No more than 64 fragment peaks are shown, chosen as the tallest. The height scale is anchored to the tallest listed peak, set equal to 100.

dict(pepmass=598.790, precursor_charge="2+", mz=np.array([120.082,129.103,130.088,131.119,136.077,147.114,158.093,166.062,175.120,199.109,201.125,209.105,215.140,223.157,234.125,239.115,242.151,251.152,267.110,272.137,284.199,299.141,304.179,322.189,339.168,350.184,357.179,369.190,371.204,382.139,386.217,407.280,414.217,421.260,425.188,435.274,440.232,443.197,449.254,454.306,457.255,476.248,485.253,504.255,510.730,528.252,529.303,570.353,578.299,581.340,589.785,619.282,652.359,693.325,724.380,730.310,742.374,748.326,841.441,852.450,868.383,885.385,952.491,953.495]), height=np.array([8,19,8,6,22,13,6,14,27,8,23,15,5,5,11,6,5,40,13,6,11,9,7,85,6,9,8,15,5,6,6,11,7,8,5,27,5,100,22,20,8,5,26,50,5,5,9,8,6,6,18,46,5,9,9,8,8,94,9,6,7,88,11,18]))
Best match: (fo)-LGIHEDSQNR, 85%; none of these, 15%
Calculated monoisotopic mass: 1195.5582 Da | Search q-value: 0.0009 | Observed mass: 1195.565 Da
What each peak is: 158.093 [y1-NH3], 175.120 [y1], 199.109 [b2], 223.157 [int. IH-CO], 239.115 [int. HE-CO], 251.152 [int. IH], 267.110 [int. HE], 272.137 [y2-NH3], 284.199 [a3], 382.139 [int. HED], 421.260 [a4], 443.197 [y7^2+], 449.254 [b4], 504.255 [y4], 528.252 [y9^2+], 578.299 [b5], 589.785 [precursor-H2O^2+], 619.282 [y5], 693.325 [b6], 730.310 [y6-H2O], 748.326 [y6], 885.385 [y7]

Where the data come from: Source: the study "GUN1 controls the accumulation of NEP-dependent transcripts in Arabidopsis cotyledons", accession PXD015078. Species of origin: Arabidopsis thaliana. Recorded for this sample: strain: Col-0; genotype: wild type; material: seedlings (cotyledons); treatment: lincomycin; time: 6 days after sowing; extract: soluble protein fraction. Peptides were produced with trypsin as the protease. Source instrument: Q Exactive.